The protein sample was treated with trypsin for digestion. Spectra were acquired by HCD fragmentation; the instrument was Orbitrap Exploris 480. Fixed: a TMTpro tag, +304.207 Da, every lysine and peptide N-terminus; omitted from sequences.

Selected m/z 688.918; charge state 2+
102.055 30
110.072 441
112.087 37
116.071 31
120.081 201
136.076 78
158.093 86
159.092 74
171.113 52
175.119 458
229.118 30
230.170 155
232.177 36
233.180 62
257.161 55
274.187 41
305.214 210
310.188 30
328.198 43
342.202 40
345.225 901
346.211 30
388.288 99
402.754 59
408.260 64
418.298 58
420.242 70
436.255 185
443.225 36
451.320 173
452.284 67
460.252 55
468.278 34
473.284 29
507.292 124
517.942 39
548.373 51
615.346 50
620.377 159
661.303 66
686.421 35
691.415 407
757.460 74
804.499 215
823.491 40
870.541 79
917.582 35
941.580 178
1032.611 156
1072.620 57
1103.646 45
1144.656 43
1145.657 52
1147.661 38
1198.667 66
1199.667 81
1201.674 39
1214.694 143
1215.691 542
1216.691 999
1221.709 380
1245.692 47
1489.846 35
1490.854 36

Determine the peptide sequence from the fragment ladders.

The precursor, m/z 688.918 with charge state 2+, has neutral mass 1375.821 Da.

y ladder as read from the C-terminus, with water plus a proton (19.018) as the base:
y1 175.119: +156.101 = R
y2 274.187: +99.068 = V
y3 345.225: +71.038 = A
y4 460.252: +115.027 = D
y6 686.421: +226.169 = maybe L/I + L/I
y7 757.460: +71.039 = A
y8 870.541: +113.081 = L/I
y9 941.580: +71.039 = A
Intact peptide (MH+) less the final y ion: 435.25 = M with the terminal +304.21

b fragments, read from the N-terminus, starting with one proton (1.007):
b1 436.255: +435.248 = M with the terminal +304.21
b2 507.292: +71.037 = A
b3 620.377: +113.085 = L/I
b4 691.415: +71.038 = A
b5 804.499: +113.084 = L/I
b6 917.582: +113.083 = L/I
b7 1032.611: +115.029 = D
b8 1103.646: +71.035 = A
Gap from the last b ion to MH+ - H2O: 255.17 = a gap consistent with R + V

For the matched peptide, MALALLDAVR, the calculated mass is 1375.818 Da. The masses do not tell L from I, so that choice is not read from the ladders.

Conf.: 99%
Fragment annotation: [(175.119, "y1"), (274.187, "y2"), (345.225, "y3"), (460.252, "y4"), (686.421, "y6"), (757.460, "y7"), (870.541, "y8"), (941.580, "y9"), (436.255, "b1"), (507.292, "b2"), (620.377, "b3"), (691.415, "b4"), (804.499, "b5"), (917.582, "b6"), (1032.611, "b7"), (1103.646, "b8"), (158.093, "y1-NH3"), (257.161, "y2-NH3"), (328.198, "y3-NH3"), (443.225, "y4-NH3"), (408.260, "a1"), (171.113, "internal-AV"), (229.118, "internal-LD"), (342.202, "internal-LLD"), (112.087, "immonium R-NH3"), (305.214, "intact tag")]